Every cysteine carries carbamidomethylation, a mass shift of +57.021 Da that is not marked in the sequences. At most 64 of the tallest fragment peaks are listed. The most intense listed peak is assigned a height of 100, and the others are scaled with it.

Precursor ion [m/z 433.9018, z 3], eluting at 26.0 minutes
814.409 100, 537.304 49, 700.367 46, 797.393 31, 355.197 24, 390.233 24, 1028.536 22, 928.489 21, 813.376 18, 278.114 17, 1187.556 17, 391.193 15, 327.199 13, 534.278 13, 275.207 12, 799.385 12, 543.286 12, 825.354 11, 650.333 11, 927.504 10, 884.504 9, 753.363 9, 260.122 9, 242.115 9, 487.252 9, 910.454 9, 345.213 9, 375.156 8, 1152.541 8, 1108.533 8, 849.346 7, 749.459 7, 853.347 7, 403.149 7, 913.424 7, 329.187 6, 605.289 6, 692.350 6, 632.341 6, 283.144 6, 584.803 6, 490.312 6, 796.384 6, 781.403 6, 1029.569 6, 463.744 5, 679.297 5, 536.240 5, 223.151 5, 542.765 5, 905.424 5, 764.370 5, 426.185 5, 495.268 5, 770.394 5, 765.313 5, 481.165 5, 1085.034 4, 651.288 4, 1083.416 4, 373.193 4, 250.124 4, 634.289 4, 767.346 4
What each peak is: 242.115 internal-TGT-H2O; 260.122 internal-TGT; 275.207 y2; 278.114 internal-NY; 355.197 b4-H2O; 390.233 y3; 534.278 y9-H2O++; 537.304 y4; 543.286 y9++; 584.803 y10-H2O++; 700.367 y5; 797.393 y6-NH3; 814.409 y6; 910.454 b8; 927.504 y7; 1028.536 y8
Proposed sequence: ITGTLNYFDKK
How sure: about even
Close rivals: ITGTINYFDKK [about even]
Mass alone cannot separate the I and L versions.

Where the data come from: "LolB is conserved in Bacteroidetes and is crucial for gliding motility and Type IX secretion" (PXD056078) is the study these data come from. This sample is of Flavobacterium johnsoniae origin. Protease for the digest: trypsin. Acquisition was done on timsTOF Pro.